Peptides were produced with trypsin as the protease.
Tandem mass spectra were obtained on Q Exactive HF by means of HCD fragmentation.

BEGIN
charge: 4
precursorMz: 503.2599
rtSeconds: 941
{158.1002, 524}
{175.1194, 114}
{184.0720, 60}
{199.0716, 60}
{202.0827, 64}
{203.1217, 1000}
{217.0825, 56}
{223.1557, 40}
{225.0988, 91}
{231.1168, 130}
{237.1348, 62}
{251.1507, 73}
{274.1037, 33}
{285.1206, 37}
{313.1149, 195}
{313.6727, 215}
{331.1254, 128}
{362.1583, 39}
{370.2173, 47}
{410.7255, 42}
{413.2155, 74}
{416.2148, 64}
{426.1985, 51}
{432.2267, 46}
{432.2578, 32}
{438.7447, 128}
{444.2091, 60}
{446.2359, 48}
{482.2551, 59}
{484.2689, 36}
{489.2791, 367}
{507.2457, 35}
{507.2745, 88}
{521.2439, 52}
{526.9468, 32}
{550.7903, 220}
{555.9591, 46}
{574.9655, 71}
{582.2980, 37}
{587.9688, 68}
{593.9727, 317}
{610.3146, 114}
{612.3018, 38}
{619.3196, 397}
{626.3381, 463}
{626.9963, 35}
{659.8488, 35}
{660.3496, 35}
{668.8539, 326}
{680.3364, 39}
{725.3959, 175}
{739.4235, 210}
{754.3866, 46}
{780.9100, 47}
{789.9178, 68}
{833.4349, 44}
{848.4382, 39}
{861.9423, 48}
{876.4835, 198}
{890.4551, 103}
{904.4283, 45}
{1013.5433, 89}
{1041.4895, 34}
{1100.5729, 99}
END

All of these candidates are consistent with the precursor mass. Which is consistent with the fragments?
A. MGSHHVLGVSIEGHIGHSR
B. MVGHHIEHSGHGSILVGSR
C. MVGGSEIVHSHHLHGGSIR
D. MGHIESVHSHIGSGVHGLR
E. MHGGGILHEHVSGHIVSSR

C (MVGGSEIVHSHHLHGGSIR).

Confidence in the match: very strong, 99%
Peak identities: [(175.1194, "y(1)"), (432.2578, "y(4)"), (489.2791, "y(5)"), (626.3381, "y(6)"), (313.6727, "y(6)++"), (739.4235, "y(7)"), (370.2173, "y(7)++"), (876.4835, "y(8)"), (438.7447, "y(8)++"), (1013.5433, "y(9)"), (507.2745, "y(9)++"), (1100.5729, "y(10)"), (550.7903, "y(10)++"), (619.3196, "y(11)++"), (413.2155, "y(11)+++"), (668.8539, "y(12)++"), (446.2359, "y(12)+++"), (725.3959, "y(13)++"), (789.9178, "y(14)++"), (526.9468, "y(14)+++"), (833.4349, "y(15)++"), (555.9591, "y(15)+++"), (861.9423, "y(16)++"), (574.9655, "y(16)+++"), (890.4551, "y(17)++"), (593.9727, "y(17)+++"), (626.9963, "y(18)+++"), (231.1168, "b(2)"), (610.3146, "y(11)-H2O++"), (659.8488, "y(12)-H2O++"), (780.9100, "y(14)-H2O++"), (203.1217, "a(2)"), (184.0720, "internal GGS-H2O"), (199.0716, "internal SE-H2O"), (202.0827, "internal GGS"), (217.0825, "internal SE"), (223.1557, "internal HL-CO"), (225.0988, "internal HS"), (237.1348, "internal VH"), (251.1507, "internal HL"), (274.1037, "internal GSE"), (331.1254, "internal GGSE"), (362.1583, "internal HSH"), (660.3496, "y(12)-H2O++ isotope")]